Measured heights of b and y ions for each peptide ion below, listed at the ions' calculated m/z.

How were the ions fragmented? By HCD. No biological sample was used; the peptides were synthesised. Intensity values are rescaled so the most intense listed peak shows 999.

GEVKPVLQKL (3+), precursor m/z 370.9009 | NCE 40
{132.102, 162} <y1>
{187.071, 510} <b2>
{260.197, 999} <y2>
{286.140, 62} <b3>
{349.234, 44} <y6(2+)>
{388.255, 218} <y3>
{414.235, 36} <b4>
{501.340, 168} <y4>
{511.287, 181} <b5>
{600.408, 68} <y5>
{610.356, 58} <b6>
{697.461, 109} <y6>

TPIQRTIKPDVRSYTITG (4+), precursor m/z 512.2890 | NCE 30
{177.087, 641} <y2>
{199.108, 54} <b2>
{349.203, 24} <b6(2+)>
{405.745, 32} <b7(2+)>
{440.250, 116} <b4>
{469.793, 147} <b8(2+)>
{552.646, 143} <b14(3+)>
{575.833, 130} <b10(2+)>
{586.328, 999} <b15(3+)>
{624.023, 403} <b16(3+)>
{657.706, 54} <b17(3+)>
{675.375, 21} <y12(2+)>
{810.483, 61} <b7>
{828.465, 90} <b14(2+)>
{878.989, 566} <b15(2+)>
{935.531, 75} <b16(2+)>
{938.578, 55} <b8>
{1150.658, 59} <b10>

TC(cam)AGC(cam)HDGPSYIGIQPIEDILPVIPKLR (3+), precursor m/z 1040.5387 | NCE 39
{175.119, 291} <y1>
{262.086, 106} <b2>
{288.203, 38} <y2>
{333.123, 21} <b3>
{411.782, 57} <y7(2+)>
{416.298, 21} <y3>
{513.351, 414} <y4>
{522.187, 43} <b10(2+)>
{603.719, 27} <b11(2+)>
{626.435, 103} <y5>
{687.234, 73} <b6>
{688.772, 19} <b13(2+)>
{725.503, 67} <y6>
{802.261, 178} <b7>
{822.556, 999} <y7>
{859.282, 129} <b8>
{935.640, 300} <y8>
{1043.367, 71} <b10>
{1048.724, 174} <y9>
{1163.751, 128} <y10>
{1206.430, 114} <b11>
{1292.794, 135} <y11>
{1319.514, 69} <b12>
{1376.536, 115} <b13>
{1405.878, 36} <y12>
{1489.620, 50} <b14>
{1502.930, 270} <y13>
{1617.678, 51} <b15>

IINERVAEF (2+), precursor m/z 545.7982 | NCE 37
{166.086, 155} <y1>
{227.175, 77} <b2>
{295.129, 10} <y2>
{313.685, 5} <b5(2+)>
{341.218, 11} <b3>
{470.261, 5} <b4>
{621.336, 77} <y5>
{626.362, 72} <b5>
{725.430, 30} <b6>
{750.378, 95} <y6>
{796.468, 63} <b7>
{864.421, 999} <y7>
{925.510, 90} <b8>
{977.505, 291} <y8>

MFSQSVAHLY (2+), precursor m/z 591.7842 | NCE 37
{182.081, 132} <y1>
{279.116, 566} <b2>
{295.165, 208} <y2>
{366.148, 185} <b3>
{409.214, 15} <y7(2+)>
{432.224, 999} <y3>
{503.261, 516} <y4>
{581.239, 17} <b5>
{602.330, 140} <y5>
{689.362, 358} <y6>
{751.344, 9} <b7>
{817.420, 48} <y7>
{904.452, 442} <y8>
{1051.521, 83} <y9>

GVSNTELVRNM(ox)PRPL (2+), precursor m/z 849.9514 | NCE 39
{157.097, 508} <b2>
{229.155, 999} <y2>
{244.129, 189} <b3>
{358.172, 42} <b4>
{459.220, 93} <b5>
{482.309, 542} <y4>
{556.324, 61} <y9(2+)>
{800.415, 250} <b8>
{956.516, 239} <b9>
{1070.559, 191} <b10>

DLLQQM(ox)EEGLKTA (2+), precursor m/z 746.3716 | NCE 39
{191.103, 205} <y2>
{229.118, 999} <b2>
{319.198, 451} <y3>
{342.202, 166} <b3>
{432.282, 32} <y4>
{470.261, 30} <b4>
{489.303, 109} <y5>
{598.320, 25} <b5>
{618.346, 60} <y6>
{747.388, 66} <y7>
{894.424, 54} <y8>
{1022.482, 35} <y9>

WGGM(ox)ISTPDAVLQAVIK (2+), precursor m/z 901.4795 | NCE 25
{147.113, 68} <y1>
{260.197, 116} <y2>
{301.130, 57} <b3>
{359.265, 42} <y3>
{430.302, 75} <y4>
{448.165, 235} <b4>
{558.361, 66} <y5>
{561.249, 288} <b5>
{648.281, 98} <b6>
{671.445, 129} <y6>
{749.329, 152} <b7>
{779.929, 34} <y15(2+)>
{808.440, 46} <y16(2+)>
{841.551, 50} <y8>
{1053.630, 999} <y10>
{1154.678, 360} <y11>
{1241.710, 582} <y12>
{1354.794, 177} <y13>
{1443.694, 36} <b14>

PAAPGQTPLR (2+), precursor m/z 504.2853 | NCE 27
{169.097, 471} <b2>
{175.119, 16} <y1>
{240.134, 584} <b3>
{288.203, 1} <y2>
{307.685, 1} <y5(2+)>
{337.187, 12} <b4>
{384.722, 289} <y7(2+)>
{394.208, 5} <b5>
{420.240, 266} <y8(2+)>
{455.759, 2} <y9(2+)>
{486.303, 38} <y4>
{522.267, 8} <b6>
{614.362, 20} <y5>
{623.315, 7} <b7>
{671.383, 81} <y6>
{768.436, 999} <y7>
{833.452, 3} <b9>
{839.473, 281} <y8>
{910.510, 155} <y9>

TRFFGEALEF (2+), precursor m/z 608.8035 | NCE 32
{166.086, 468} <y1>
{258.156, 31} <b2>
{295.129, 56} <y2>
{369.682, 33} <b6(2+)>
{405.201, 70} <b7(2+)>
{408.213, 8} <y3>
{461.743, 12} <b8(2+)>
{526.264, 4} <b9(2+)>
{552.293, 50} <b4>
{609.314, 46} <b5>
{665.314, 4} <y6>
{738.357, 456} <b6>
{809.394, 999} <b7>
{922.478, 688} <b8>
{1051.521, 435} <b9>

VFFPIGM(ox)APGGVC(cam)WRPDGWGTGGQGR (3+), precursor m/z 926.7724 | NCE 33
{175.119, 118} <y1>
{247.144, 757} <b2>
{394.213, 63} <b3>
{474.242, 44} <y5>
{491.265, 81} <b4>
{632.311, 77} <y7>
{875.412, 788} <y9>
{901.911, 65} <y17(2+)>
{950.437, 999} <y18(2+)>
{952.453, 78} <b17(2+)>
{985.956, 381} <y19(2+)>
{1059.473, 69} <y20(2+)>
{1087.492, 102} <y11>
{1087.984, 280} <y21(2+)>
{1144.526, 82} <y22(2+)>
{1193.052, 173} <y23(2+)>